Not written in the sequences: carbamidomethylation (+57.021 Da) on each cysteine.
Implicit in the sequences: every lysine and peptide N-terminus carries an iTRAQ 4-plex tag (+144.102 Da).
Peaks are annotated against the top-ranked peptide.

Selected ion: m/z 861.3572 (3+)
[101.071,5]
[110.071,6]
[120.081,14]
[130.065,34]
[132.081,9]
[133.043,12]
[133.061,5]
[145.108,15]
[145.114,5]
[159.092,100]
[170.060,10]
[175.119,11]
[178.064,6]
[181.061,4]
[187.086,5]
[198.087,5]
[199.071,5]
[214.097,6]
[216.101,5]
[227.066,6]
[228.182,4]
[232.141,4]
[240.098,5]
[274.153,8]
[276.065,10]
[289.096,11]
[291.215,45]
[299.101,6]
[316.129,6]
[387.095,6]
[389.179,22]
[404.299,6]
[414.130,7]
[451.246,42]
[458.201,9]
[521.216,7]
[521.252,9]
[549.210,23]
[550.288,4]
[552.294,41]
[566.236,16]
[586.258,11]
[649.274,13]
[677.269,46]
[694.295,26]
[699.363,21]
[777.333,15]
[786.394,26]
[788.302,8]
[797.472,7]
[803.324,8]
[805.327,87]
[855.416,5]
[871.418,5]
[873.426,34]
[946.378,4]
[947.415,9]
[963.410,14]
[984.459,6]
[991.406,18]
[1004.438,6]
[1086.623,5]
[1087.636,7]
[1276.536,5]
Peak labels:
| m/z | ion |
|---|---|
| 291.215 | y1 |
| 451.246 | y2 |
| 552.294 | y3 |
| 699.363 | y4 |
| 786.394 | y5 |
| 873.426 | y6 |
| 1276.536 | y9 |
| 274.153 | b1 |
| 389.179 | b2 |
| 549.210 | b3 |
| 677.269 | b4 |
| 805.327 | b5 |
| 991.406 | b6 |
| 855.416 | y6-H2O |
| 984.459 | y7-NH3 |
| 694.295 | y10-H2O²⁺ |
| 788.302 | b5-NH3 |
| 521.216 | a3 |
| 649.274 | a4 |
| 777.333 | a5 |
| 963.410 | a6 |
| 276.065 | DC internal |
| 289.096 | CQ internal |
| 316.129 | WE internal |
| 101.071 | imm Q |
| 120.081 | imm F |
| 133.043 | imm C(cam) |
| 159.092 | imm W |
| 145.108 | tag ion |
Sequence: EDCQQWWEDCQSSFTCK
Confidence: near certain, 99%
Formula: C103[13C]6H156N28[15N]2O37S3 | Theoretical neutral mass: 2581.0552 Da | Precursor error: -2.1 ppm | Share of listed intensity explained: 73% | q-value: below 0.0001 | Protein: Folate receptor alpha (Folr1, P35846) | Location: 135-151 | Taxon: Mus musculus | Observed mass: 2581.050 Da

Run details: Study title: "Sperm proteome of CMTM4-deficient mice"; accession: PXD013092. The analysed material came from Mus musculus. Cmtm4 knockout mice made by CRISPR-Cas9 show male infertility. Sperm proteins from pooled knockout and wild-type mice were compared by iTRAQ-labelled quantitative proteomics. Experimental condition: material: sperm; itraq mix: Cmtm4 knockout and wild type. Digested with trypsin. Instrument used: Q Exactive.